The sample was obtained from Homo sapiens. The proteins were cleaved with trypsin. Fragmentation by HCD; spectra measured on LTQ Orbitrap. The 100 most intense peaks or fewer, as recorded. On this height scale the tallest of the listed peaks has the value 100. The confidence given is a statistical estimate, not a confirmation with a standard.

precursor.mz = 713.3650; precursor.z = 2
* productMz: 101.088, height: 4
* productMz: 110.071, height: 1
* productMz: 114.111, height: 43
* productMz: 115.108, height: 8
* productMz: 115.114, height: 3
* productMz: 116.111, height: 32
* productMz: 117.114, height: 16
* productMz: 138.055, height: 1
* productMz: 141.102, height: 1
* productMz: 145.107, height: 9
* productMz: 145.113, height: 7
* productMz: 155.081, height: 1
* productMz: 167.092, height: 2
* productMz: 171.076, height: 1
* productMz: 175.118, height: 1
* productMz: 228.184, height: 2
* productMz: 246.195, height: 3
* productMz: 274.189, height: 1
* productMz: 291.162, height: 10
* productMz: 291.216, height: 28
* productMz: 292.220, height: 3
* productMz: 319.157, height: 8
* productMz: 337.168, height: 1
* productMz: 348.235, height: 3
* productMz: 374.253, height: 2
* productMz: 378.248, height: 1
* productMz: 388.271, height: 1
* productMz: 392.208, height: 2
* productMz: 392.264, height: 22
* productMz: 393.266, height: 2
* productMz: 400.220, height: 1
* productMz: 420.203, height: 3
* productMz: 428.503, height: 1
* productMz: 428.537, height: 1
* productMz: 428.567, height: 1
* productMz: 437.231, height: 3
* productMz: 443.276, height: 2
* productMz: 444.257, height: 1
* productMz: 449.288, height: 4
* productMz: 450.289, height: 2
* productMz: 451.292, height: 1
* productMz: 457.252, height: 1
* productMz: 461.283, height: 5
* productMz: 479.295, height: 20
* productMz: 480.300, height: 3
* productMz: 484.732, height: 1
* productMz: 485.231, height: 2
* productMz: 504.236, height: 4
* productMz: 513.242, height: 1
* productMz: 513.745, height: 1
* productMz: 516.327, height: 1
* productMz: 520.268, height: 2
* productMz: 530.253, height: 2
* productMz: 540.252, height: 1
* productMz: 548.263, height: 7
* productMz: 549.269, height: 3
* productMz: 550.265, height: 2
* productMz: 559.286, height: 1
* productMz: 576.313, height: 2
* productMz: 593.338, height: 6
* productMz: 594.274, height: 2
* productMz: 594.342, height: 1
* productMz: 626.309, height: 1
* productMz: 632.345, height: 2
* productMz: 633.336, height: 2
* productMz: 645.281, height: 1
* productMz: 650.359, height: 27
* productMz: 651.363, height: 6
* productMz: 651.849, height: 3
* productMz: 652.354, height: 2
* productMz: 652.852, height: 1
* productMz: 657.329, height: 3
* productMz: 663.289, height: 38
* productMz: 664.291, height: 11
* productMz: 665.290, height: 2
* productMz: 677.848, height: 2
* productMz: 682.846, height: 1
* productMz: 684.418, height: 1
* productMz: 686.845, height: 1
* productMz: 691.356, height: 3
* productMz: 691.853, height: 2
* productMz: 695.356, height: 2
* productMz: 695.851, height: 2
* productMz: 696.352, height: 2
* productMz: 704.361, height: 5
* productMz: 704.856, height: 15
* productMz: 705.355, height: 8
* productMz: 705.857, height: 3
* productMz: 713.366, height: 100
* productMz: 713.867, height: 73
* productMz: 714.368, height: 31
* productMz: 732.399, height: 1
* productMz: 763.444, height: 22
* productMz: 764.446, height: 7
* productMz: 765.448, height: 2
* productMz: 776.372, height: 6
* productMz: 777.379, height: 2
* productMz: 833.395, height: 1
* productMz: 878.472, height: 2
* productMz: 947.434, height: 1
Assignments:
| m/z | ion |
|---|---|
| 114.111 | reporter |
| 115.108 | reporter |
| 115.114 | reporter |
| 116.111 | reporter |
| 117.114 | reporter |
| 274.189 | y1-17 |
| 291.162 | a1 |
| 291.216 | y1 |
| 292.220 | y1 iso1 |
| 319.157 | b1 |
| 374.253 | y2-18 |
| 392.208 | a2 |
| 392.264 | y2 |
| 393.266 | y2 iso1 |
| 420.203 | b2 |
| 461.283 | y3-18 |
| 479.295 | y3 |
| 480.300 | y3 iso1 |
| 520.268 | a3 |
| 530.253 | b3-18 |
| 548.263 | b3 |
| 549.269 | b3 iso1 |
| 576.313 | y4-17 |
| 593.338 | y4 |
| 594.342 | y4 iso1 |
| 632.345 | y5-18 |
| 633.336 | y5-17 |
| 645.281 | b4-18 |
| 650.359 | y5 |
| 651.363 | y5 iso1 |
| 663.289 | b4 |
| 664.291 | b4 iso1 |
| 665.290 | b4 iso2 |
| 704.361 | precursor-18^2+ |
| 704.856 | precursor-17^2+ |
| 705.355 | precursor-17^2+ iso1 |
| 705.857 | precursor-17^2+ iso2 |
| 713.366 | precursor^2+ |
| 713.867 | precursor^2+ iso1 |
| 714.368 | precursor^2+ iso2 |
| 763.444 | y6 |
| 764.446 | y6 iso1 |
| 765.448 | y6 iso2 |
| 776.372 | b5 |
| 777.379 | b5 iso1 |
| 833.395 | b6 |
| 878.472 | y7 |
| 947.434 | b7 |
Putative peptide: (itraq4)-C(pam)TQDLGNSTK(itraq4)
Confidence in the match: 0.90
Formula: C52[13C]6H100N16[15N]2O21S
Precursor error: -1.3 ppm
Matched intensity: 86%
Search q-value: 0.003
Protein match: Talin-1 (TLN1, Q9Y490)
Species: Homo sapiens
Neutral mass: 1424.715 Da
Order not shown by the fragments: none